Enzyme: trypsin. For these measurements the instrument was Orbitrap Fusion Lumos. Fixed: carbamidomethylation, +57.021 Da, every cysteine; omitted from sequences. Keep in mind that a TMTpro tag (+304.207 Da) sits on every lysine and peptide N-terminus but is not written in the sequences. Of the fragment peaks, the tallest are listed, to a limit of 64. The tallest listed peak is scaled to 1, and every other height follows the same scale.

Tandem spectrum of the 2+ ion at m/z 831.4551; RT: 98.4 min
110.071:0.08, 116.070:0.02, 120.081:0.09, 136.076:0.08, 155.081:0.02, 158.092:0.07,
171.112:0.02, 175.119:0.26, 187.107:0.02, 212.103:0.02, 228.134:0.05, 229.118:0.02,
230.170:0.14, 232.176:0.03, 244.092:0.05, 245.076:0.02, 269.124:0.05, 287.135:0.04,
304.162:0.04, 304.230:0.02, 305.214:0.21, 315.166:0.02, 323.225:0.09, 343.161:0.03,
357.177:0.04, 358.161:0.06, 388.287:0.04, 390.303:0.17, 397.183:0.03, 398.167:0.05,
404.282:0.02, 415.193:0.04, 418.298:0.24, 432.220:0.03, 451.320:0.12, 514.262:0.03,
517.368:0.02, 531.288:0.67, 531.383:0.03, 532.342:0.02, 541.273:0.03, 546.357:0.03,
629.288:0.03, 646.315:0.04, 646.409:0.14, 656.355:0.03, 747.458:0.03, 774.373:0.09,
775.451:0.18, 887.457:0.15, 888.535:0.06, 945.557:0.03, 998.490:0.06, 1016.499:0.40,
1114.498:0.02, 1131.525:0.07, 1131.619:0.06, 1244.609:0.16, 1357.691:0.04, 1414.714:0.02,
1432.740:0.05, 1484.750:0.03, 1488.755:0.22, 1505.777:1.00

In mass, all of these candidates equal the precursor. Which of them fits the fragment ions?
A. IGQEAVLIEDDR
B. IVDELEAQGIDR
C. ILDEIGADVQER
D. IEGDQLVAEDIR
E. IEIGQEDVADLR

C

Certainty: 0.99
Matched peaks: 175.119: y1; 304.162: y2; 432.220: y3; 531.288: y4; 646.315: y5; 774.373: y7; 887.457: y8; 1016.499: y9; 1131.525: y10; 1244.609: y11; 418.298: b1; 531.383: b2; 646.409: b3; 775.451: b4; 888.535: b5; 945.557: b6; 1131.619: b8; 158.092: y1-NH3; 287.135: y2-NH3; 415.193: y3-NH3; 514.262: y4-NH3; 629.288: y5-NH3; 998.490: y9-H2O; 1114.498: y10-NH3; 390.303: a1; 747.458: a4; 171.112: IG internal; 228.134: VQ internal; 229.118: LD internal; 244.092: GAD internal; 245.076: DE internal; 343.161: DVQ internal; 357.177: VQE internal; 358.161: LDE internal; 305.214: cleaved tag